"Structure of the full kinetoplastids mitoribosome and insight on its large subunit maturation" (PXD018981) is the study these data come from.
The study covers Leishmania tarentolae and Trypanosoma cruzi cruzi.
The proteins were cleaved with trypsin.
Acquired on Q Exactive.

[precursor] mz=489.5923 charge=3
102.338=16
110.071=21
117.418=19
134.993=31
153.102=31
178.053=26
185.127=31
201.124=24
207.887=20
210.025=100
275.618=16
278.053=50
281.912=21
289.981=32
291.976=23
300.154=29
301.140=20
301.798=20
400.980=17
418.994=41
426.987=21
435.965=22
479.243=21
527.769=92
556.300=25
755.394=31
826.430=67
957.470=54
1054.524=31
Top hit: IADLPMAAQHMLR
Confidence: 99%
Modified residues: none
Calculated monoisotopic mass: 1465.7534 Da
Precursor error: +1.2 ppm
Share of listed intensity explained: 42%
Bonds covered: 7 of 12
Observed mass: 1465.755 Da
Order not shown by the fragments: I1-A2, A8-Q9, H10-R13
Peak identities: imm(H) = 110.071; b2 = 185.127; b3 = 300.154; y8^2+ = 479.243; y9^2+ = 527.769; y4 = 556.300; y6 = 755.394; y7 = 826.430; y8 = 957.470; y9 = 1054.524